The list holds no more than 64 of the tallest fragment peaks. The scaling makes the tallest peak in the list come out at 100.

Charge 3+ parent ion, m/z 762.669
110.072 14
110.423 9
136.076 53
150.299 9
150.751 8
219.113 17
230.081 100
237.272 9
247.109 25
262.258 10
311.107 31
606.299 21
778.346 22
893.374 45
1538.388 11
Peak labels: 110.072 = imm. H | 136.076 = imm. Y | 247.109 = b2-CH4SO | 311.107 = b2 | 606.299 = y6 | 778.346 = y8 | 893.374 = y9
Likeliest peptide: YM(ox)LVDGHGNFGSVDGDSAAAMR
Conf.: tentative
Observed mass: 2284.985 Da

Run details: Taxon: Bacillus subtilis subsp. subtilis str. 168. Sample conditions: strain: 168. The sample was digested using trypsin. Spectrometer: Q Exactive.